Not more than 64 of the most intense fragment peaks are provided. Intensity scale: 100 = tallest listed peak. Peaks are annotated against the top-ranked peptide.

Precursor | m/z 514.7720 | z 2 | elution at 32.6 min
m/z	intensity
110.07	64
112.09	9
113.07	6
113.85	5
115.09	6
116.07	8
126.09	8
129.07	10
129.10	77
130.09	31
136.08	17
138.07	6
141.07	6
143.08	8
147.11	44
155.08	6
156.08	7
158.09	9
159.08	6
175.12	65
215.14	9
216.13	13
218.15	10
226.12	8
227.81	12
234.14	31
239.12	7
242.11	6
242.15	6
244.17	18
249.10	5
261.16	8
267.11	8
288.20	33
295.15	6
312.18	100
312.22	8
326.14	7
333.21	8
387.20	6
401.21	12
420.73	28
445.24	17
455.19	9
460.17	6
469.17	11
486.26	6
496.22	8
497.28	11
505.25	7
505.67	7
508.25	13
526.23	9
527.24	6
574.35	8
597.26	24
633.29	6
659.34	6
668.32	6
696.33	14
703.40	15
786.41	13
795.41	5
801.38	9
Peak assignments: {"147.11": "y1", "234.14": "y2", "333.21": "y3", "574.35": "y6", "703.40": "y7", "420.73": "y8++", "326.14": "b3", "455.19": "b4", "526.23": "b5", "597.26": "b6", "696.33": "b7", "795.41": "b8", "129.10": "y1-H2O", "130.09": "y1-NH3", "216.13": "y2-H2O", "242.15": "AAV internal", "110.07": "imm H"}
Candidate: STHQ[Deamidated]AAVVSK 0.99
Mods: deamidation on Q4; Calculated monoisotopic mass: 1027.5298 Da; Precursor error: -0.4 ppm; Intensity explained: 41%; Protein's organism: Mus musculus

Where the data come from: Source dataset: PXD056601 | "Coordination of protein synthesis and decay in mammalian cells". This one is from Mus musculus. Proteins were proteolysed with trypsin. Fragmentation by HCD; spectra measured on Orbitrap Exploris 480.